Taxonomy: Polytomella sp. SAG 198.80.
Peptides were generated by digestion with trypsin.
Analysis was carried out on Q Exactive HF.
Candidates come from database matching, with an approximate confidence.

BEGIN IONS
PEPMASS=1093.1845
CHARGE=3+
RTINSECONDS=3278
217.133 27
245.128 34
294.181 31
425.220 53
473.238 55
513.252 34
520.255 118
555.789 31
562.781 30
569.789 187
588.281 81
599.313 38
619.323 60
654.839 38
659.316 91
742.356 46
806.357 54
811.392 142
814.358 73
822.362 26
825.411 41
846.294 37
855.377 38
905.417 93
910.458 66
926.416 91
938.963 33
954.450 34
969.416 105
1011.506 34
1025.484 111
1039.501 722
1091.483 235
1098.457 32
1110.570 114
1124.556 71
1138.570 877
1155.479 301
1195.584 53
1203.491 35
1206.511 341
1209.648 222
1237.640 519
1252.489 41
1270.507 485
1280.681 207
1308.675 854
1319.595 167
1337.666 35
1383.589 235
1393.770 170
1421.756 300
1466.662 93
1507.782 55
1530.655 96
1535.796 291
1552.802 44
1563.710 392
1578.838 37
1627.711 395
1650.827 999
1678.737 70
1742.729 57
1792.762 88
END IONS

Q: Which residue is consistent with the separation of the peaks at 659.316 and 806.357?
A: The separation is 147.041, consistent with methionine (M) with oxidation at residue mass 147.035.

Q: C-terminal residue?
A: K = lysine.

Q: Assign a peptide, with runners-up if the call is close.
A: IAEERPDVEVVAINDPFIDGEYM(+15.99)AYMFK (99%)

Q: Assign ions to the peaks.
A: 1650.827 b_15 | 1138.570 b_10 | 1308.675 b_12 | 1039.501 b_9 | 1237.640 b_11 | 1270.507 y_10 | 1627.711 y_13 | 1563.710 y_13-CH4SO | 1206.511 y_10-CH4SO | 1155.479 y_9 | 1421.756 b_13 | 1535.796 b_14 | 1091.483 y_9-CH4SO | 1383.589 y_11 | 1209.648 a_11 | 1280.681 a_12 | 569.789 b_10^2+ | 1393.770 a_13 | 1319.595 y_11-CH4SO | 811.392 b_7 | 520.255 b_9^2+ | 1110.570 a_10 | 969.416 y_7 | 1530.655 y_12 | 905.417 y_7-CH4SO | 1466.662 y_12-CH4SO | 659.316 y_5 | 588.281 y_4 | 814.358 y_13^2+ | 1678.737 y_14-CH4SO | 910.458 b_8 | 619.323 b_11^2+ | 1742.729 y_14 | 473.238 int. DPFI | 806.357 y_6 | 425.220 y_3 | 742.356 y_6-CH4SO | 1252.489 y_10-H2O | 599.313 b_5 | 654.839 b_12^2+ | 245.128 int. PF | 1011.506 a_9 | 938.963 b_17-H2O^2+ | 1098.457 y_8 | 294.181 y_2 | 217.133 int. PF-CO

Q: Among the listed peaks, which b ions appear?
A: b5, b7, b8, b9, b10, b11, b12, b13, b14 and b15.

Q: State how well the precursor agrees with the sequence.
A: Compared with the calculated m/z (1093.1859), the error amounts to -1.3 ppm.

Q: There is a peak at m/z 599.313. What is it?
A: m/z 599.313 is b_5: the first 5 residues (IAEER), charge 1+.